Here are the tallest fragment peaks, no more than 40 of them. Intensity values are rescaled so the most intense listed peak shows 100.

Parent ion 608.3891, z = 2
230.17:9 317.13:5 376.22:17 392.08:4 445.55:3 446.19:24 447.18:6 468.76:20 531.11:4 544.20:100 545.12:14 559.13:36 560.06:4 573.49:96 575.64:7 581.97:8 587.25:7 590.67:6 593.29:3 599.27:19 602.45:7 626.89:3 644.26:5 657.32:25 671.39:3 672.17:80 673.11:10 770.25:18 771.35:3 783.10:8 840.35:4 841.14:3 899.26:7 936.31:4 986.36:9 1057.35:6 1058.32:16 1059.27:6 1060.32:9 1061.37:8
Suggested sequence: (tmt)-SELLPAK(tmt)
Assignment confidence: secure
Alternatives: nothing close
Error: -0.3 ppm
Bond coverage: 5 of 6
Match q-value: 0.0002
Order taken from the database: P5-A6
Ion assignments: 376.22 is y1; 544.20 is y3; 657.32 is y4; 770.25 is y5; 899.26 is y6; 317.13 is b1; 446.19 is b2; 559.13 is b3; 672.17 is b4; 840.35 is b6; 531.11 is a3; 644.26 is a4; 599.27 is p-18^2+; 545.12 is y3 iso1; 560.06 is b3 iso1; 673.11 is b4 iso1; 771.35 is y5 iso1

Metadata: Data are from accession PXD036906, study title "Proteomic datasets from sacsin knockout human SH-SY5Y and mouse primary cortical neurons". The origin of the sample is Mus musculus. Protein digestion was performed with trypsin. Fragment ions were generated by CID. Fragment masses are of low resolution, good to about 0.5 m/z.